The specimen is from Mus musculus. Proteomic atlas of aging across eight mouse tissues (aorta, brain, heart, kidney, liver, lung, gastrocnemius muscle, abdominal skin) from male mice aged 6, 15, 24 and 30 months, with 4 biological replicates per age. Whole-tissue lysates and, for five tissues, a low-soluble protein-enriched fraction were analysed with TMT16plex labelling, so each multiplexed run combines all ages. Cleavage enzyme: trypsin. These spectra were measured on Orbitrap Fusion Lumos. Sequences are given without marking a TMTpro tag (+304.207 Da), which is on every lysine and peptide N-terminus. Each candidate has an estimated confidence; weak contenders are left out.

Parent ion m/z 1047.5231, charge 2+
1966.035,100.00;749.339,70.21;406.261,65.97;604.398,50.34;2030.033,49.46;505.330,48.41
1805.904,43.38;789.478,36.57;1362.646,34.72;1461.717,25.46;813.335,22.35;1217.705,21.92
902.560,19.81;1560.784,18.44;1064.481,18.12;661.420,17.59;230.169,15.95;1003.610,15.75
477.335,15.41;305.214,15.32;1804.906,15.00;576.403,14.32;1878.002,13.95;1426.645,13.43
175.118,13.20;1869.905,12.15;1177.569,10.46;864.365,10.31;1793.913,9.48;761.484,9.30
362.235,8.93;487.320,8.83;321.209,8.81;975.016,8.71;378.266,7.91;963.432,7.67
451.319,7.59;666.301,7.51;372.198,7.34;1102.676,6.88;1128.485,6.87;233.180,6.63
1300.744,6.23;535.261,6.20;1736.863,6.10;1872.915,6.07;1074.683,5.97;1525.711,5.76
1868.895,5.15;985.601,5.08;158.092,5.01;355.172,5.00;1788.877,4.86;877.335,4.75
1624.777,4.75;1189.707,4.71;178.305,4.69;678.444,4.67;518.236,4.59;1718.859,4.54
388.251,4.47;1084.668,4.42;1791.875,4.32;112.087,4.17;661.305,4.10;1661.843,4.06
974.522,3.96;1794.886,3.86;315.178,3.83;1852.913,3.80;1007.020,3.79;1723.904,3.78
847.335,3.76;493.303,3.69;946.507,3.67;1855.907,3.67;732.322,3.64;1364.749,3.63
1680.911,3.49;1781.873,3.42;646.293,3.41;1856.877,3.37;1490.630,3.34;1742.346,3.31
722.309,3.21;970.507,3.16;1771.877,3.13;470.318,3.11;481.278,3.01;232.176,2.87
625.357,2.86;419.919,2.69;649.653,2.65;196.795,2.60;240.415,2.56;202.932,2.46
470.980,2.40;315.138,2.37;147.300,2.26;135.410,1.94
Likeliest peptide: TVVGQITVDM(+15.99)M(+15.99)YGGMR
How sure: fairly high, 90%
Other contenders: TVVGQITVDM(+15.99)MYGGM(+15.99)R (very low, 5%)
Formula: C82[13C]7H149N21[15N]2O28S3
Precursor mass error: +1.7 ppm
Bond coverage: 12 of 15
Precursor neutral mass: 2093.032 Da
Order taken from the database: M11-G14
Interpreted peaks, assuming the first:
y1: 175.118
y7: 877.335
y13: 1490.630
b1: 406.261
b2: 505.330
b3: 604.398
b4: 661.420
b5: 789.478
b6: 902.560
b7: 1003.610
b8: 1102.676
b9: 1217.705
b10: 1364.749
b14: 1788.877
y1-NH3: 158.092
y6-CH4SO: 666.301
y7-CH4SO: 813.335
y10-CH4SO: 1128.485
y13-CH4SO: 1426.645
y14-CH4SO: 1525.711
y15-CH4SO: 1624.777
b2-H2O: 487.320
b7-H2O: 985.601
b8-H2O: 1084.668
b10-CH4SO: 1300.744
a1: 378.266
a2: 477.335
a3: 576.403
a5: 761.484
a8: 1074.683
a9: 1189.707
imm(R-NH3): 112.087
tag ion: 305.214